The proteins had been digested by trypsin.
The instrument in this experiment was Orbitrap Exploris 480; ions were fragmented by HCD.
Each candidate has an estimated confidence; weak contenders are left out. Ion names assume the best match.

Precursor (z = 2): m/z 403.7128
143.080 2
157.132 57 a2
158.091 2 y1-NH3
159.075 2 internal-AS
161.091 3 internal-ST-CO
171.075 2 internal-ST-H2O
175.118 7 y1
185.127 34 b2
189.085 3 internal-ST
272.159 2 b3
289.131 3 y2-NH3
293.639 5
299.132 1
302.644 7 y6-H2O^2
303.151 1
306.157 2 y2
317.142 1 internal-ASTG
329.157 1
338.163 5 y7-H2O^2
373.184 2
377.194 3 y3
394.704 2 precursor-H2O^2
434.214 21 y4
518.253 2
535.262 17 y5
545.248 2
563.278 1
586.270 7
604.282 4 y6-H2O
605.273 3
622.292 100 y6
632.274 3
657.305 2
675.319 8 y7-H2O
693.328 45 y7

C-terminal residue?
Arginine [R].

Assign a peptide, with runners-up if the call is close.
- LASTGAMR, confident, 99%

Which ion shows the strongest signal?
m/z 622.292: y6, the last 6 residues (STGAMR), charge 1+.

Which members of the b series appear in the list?
b2 and b3.

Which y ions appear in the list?
y1, y2, y3, y4, y5, y6 and y7.

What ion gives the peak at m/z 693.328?
The peak at m/z 693.328 is the ion y7, which here means the last 7 residues (ASTGAMR), charge 1+.